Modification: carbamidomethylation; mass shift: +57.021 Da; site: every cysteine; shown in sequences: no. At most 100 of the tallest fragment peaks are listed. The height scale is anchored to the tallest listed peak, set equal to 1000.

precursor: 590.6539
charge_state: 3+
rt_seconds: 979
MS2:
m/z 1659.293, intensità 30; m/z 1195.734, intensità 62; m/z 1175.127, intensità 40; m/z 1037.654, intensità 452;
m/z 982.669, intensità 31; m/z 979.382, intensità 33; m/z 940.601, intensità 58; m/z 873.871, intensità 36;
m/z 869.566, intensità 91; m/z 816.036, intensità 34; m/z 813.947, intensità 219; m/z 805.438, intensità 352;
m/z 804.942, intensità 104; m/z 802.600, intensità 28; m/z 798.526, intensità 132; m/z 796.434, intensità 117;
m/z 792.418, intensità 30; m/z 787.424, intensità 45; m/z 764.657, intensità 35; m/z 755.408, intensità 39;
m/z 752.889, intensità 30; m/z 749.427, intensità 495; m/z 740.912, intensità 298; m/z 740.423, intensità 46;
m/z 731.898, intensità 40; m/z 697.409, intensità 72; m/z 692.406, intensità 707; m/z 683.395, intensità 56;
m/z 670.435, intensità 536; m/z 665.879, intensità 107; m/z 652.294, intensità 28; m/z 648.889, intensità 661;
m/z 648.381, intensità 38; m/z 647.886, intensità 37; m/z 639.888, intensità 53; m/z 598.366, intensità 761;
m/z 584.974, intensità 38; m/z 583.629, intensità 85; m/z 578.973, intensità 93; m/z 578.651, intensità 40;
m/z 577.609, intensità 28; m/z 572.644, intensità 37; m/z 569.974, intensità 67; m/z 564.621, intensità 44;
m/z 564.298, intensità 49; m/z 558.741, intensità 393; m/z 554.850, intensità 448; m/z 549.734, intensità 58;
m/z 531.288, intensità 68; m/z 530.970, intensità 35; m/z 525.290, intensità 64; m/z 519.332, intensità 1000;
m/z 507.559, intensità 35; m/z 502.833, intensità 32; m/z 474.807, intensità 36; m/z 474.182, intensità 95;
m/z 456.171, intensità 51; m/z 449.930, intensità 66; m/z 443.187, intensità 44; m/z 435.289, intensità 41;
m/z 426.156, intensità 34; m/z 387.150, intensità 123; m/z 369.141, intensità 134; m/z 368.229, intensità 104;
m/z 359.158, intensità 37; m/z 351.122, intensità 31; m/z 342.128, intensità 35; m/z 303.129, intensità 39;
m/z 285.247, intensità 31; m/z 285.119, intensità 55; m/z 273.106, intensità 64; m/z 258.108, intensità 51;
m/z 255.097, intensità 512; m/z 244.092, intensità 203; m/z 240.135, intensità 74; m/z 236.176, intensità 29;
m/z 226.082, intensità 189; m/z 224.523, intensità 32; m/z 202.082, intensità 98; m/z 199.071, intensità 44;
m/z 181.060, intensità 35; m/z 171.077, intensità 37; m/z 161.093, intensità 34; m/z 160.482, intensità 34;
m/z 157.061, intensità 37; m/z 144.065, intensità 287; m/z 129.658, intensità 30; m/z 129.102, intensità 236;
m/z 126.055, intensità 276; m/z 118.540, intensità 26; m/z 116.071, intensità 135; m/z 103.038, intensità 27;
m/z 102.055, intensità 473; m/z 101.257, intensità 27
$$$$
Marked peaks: 102.055 imm. E; 116.071 a1; 144.065 b1; 202.082 NS internal; 226.082 EN-H2O internal; 240.135 APA internal; 244.092 EN internal; 255.097 b2-H2O; 273.106 b2; 285.119 NST-H2O internal; 303.129 NST internal; 359.158 a3; 368.229 PAAK internal; 369.141 b3-H2O; 387.150 b3; 435.289 y8^2; 456.171 b4-H2O; 474.182 b4; 519.332 y10^2; 554.850 y11^2; 584.974 prec-NH3^3; 598.366 y12^2; 639.888 y13-H2O^2; 648.889 y13^2; 670.435 y6; 683.395 y14-H2O^2; 692.406 y14^2; 740.423 y15-H2O^2; 740.912 y15-NH3^2; 749.427 y15^2; 798.526 y7; 804.942 y16-H2O^2; 805.438 y16-NH3^2; 813.947 y16^2; 869.566 y8; 940.601 y9; 1037.654 y10; 1195.734 y12
Proposed peptides:
1. (ac)-TENSTSAPAAKPKRAKA | almost certain
Error: -1.9 ppm | Explained intensity: 74% | Protein match: Histone H1.0 (H1-0, P07305)

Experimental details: The biological material was derived from Homo sapiens. Fragmentation type: HCD.